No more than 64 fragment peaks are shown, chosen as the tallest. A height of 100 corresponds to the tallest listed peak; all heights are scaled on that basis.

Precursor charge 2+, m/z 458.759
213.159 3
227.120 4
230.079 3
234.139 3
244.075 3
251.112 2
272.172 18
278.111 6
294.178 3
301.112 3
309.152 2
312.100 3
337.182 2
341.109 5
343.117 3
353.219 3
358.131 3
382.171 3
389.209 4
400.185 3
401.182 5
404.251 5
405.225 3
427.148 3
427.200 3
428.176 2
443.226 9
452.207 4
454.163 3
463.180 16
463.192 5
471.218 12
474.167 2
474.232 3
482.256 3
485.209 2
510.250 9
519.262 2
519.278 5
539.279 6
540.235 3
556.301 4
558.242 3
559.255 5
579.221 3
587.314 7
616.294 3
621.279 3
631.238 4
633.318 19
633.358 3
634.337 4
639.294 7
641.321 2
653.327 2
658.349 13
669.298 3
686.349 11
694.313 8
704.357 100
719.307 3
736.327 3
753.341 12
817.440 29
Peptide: VLANDGISK [99%]
Formula: C39H69N11O14 | Monoisotopic mass: 915.5025 Da | Matched intensity: 42% | Cleavages seen: 5 of 8 | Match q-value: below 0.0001 | Residues whose order the peaks leave open: G6-K9
Explained peaks:
213.159  b2
230.079  int(ND)
301.112  int(AND)
400.185  int(NDGI)
404.251  y4
519.278  y5
616.294  y6-NH3
633.318  y6
686.349  y7-H2O
704.357  y7
817.440  y8

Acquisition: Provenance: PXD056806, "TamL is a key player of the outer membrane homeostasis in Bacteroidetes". Taxonomy: Flavobacterium johnsoniae. Sample conditions: medium: CYE medium. Peptides were produced with trypsin as the protease. MS instrument: timsTOF Pro.